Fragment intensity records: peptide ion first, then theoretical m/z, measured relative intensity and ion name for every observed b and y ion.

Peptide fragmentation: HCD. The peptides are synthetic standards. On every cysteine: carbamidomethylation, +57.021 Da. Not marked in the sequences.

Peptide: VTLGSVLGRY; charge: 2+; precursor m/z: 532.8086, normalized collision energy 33
182.081	40	y1
201.123	230	b2
338.182	10	y2
371.229	20	b4
395.204	160	y3
432.751	10	y8^2
458.261	20	b5
508.288	250	y4
607.356	140	y5
694.388	270	y6
751.410	999	y7
864.494	769	y8
965.541	190	y9

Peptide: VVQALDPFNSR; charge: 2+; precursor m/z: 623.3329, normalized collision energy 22
175.119	10	y1
199.144	310	b2
262.151	40	y2
310.661	60	y5^2
327.203	500	b3
368.175	30	y6^2
376.194	40	y3
398.240	430	b4
424.717	10	y7^2
511.324	290	b5
523.262	20	y4
524.265	999	y9^2
573.799	120	y10^2
620.315	919	y5
626.351	200	b6
735.342	639	y6
848.426	370	y7
919.463	470	y8
1047.522	250	y9

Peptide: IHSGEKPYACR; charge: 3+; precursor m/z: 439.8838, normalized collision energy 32
175.119	100	y1
251.150	480	b2
333.655	320	y5^2
335.150	30	y2
338.182	50	b3
397.703	100	y6^2
406.187	240	y3
490.735	70	y8^2
524.246	20	b5
534.251	480	y9^2
569.250	310	y4
602.780	100	y10^2
666.303	999	y5
794.398	60	y6
980.462	30	y8